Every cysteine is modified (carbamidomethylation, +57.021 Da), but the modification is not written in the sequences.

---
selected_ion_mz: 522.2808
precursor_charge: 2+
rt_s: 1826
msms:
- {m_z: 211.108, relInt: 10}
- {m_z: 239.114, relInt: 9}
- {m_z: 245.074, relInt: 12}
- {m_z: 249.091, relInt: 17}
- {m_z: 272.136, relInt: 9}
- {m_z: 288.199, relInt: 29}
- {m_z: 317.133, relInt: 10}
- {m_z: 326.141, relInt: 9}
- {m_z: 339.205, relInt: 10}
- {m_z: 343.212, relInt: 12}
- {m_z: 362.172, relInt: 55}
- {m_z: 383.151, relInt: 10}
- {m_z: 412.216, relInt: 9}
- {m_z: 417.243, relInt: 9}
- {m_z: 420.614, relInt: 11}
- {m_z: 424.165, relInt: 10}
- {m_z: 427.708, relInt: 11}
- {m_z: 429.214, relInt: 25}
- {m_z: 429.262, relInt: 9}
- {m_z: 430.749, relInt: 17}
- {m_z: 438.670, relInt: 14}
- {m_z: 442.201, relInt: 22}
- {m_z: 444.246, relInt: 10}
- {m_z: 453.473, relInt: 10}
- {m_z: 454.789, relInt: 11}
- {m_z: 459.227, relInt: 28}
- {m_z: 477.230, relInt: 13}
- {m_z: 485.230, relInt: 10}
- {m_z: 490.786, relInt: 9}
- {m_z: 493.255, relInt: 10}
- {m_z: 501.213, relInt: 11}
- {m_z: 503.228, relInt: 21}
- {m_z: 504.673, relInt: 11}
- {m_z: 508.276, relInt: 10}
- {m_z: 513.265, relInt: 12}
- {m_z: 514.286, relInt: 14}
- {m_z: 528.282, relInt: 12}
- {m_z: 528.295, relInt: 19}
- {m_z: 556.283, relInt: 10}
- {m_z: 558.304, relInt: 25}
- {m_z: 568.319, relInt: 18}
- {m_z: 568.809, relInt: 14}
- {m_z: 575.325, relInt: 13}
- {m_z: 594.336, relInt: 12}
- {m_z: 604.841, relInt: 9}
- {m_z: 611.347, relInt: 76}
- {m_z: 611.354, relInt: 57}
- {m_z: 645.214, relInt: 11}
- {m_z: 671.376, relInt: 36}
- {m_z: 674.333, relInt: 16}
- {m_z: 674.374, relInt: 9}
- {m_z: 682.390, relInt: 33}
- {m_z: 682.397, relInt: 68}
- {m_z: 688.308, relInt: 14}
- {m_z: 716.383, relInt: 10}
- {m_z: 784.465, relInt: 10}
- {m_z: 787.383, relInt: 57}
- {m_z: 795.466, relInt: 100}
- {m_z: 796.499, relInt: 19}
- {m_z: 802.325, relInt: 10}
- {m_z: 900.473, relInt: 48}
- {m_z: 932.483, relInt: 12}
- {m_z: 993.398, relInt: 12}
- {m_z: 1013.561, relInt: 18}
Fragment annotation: b2 249.09 | y2 288.20 | b3 362.17 | y3 417.24 | int(M(ox)LAP) 429.21 | precursor-H2O 2+ 513.27 | y4 514.29 | y5-NH3 594.34 | y5 611.35 | y6 682.39 | y7 795.47
ID: TM(ox)LAPPELR
Reliability: very strong
Elemental formula: C45H78N12O14S
Calculated monoisotopic mass: 1042.5481 Da
Share of listed intensity explained: 29%
Bonds covered: 6 of 8
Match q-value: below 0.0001
From protein: glutathione transferase (CCNA_02936, A0A0H3CAC6)
Stretches of unproven order: T1-M2, L8-R9

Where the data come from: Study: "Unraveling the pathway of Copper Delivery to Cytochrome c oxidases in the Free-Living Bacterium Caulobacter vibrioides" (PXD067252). Source species: Caulobacter vibrioides NA1000. Experimental condition: strain: NA1000; material: whole cells. Digestion protease: trypsin. Instrument | timsTOF Pro.